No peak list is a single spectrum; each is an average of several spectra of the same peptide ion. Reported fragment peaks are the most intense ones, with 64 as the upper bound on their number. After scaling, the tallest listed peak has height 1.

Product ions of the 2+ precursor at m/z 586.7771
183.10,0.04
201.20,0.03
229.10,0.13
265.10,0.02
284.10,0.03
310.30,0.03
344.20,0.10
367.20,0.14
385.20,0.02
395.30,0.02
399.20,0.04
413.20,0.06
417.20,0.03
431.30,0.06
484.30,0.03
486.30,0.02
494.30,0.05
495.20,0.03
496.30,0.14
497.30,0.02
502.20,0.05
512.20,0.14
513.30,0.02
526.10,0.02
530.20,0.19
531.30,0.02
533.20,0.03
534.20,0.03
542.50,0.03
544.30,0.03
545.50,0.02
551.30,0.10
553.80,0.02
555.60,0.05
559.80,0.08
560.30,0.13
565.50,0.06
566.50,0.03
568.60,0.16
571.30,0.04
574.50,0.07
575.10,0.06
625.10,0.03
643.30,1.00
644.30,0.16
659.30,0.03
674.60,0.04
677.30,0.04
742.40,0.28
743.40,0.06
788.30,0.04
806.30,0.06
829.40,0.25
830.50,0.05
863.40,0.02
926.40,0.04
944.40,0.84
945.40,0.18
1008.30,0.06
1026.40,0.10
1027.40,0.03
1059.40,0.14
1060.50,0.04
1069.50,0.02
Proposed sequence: LDDSVFEGYK (confident)
Modifications: none | Elemental formula: C53H77N11O19 | Theoretical neutral mass: 1171.5397 Da | Matched intensity: 76% | Bond coverage: 9 of 9 | Organism: Schizosaccharomyces pombe | Residues the ladder does not order: none
Peak identities:
- 201.20: a2
- 229.10: b2
- 310.30: y2
- 344.20: b3
- 367.20: y3
- 413.20: b4-H2O
- 431.30: b4
- 496.30: y4
- 497.30: y4 M+1
- 502.20: a5
- 512.20: b5-H2O
- 513.30: b5-H2O M+1
- 530.20: b5
- 531.30: b5 M+1
- 643.30: y5
- 644.30: y5 M+1
- 659.30: b6-H2O
- 677.30: b6
- 742.40: y6
- 743.40: y6 M+1
- 788.30: b7-H2O
- 806.30: b7
- 829.40: y7
- 830.50: y7 M+1
- 863.40: b8
- 926.40: y8-H2O
- 944.40: y8
- 945.40: y8 M+1
- 1026.40: b9
- 1027.40: b9 M+1
- 1059.40: y9
- 1060.50: y9 M+1

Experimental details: Sample organism: Schizosaccharomyces pombe. The spectra were recorded with CID fragmentation. Low-resolution MS/MS; allow 0.5 m/z on fragment masses.